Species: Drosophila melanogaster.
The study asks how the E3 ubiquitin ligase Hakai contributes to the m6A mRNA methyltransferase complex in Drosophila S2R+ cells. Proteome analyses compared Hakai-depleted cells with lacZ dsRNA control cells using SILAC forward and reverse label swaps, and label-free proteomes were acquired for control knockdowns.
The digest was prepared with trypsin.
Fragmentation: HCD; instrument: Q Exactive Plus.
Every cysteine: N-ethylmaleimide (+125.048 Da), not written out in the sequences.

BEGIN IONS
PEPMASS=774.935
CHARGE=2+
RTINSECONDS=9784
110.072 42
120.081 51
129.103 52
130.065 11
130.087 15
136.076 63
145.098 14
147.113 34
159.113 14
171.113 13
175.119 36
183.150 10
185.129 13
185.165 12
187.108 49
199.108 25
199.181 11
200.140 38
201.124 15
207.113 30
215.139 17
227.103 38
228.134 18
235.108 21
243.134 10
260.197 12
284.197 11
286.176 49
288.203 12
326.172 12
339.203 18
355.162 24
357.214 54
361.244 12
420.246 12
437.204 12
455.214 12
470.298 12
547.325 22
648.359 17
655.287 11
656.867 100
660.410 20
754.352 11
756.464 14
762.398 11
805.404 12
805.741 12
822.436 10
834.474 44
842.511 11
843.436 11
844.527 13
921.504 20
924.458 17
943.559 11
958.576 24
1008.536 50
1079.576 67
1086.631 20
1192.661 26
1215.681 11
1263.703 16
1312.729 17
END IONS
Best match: SVVAIASSPFGLTTAK 99%
Molecular formula: C70H117N17O22
Calculated mass: 1547.8559 Da
Matched intensity: 43%
Cleavages seen: 9 of 15
Order taken from the database: S1-V2, P9-L12, T13-A15
Ion assignments:
* 1079.576 = y11
* 357.214 = b4
* 129.103 = y1-H2O
* 120.081 = imm(F)
* 1008.536 = y10
* 286.176 = b3
* 187.108 = b2
* 834.474 = y8
* 200.140 = y2-H2O
* 147.113 = y1
* 1192.661 = y12
* 921.504 = y9
* 339.203 = b4-H2O
* 1263.703 = y13
* 201.124 = y2-NH3
* 130.087 = y1-NH3
* 159.113 = a2
* 470.298 = b5
* 420.246 = y4
* 284.197 = VAI internal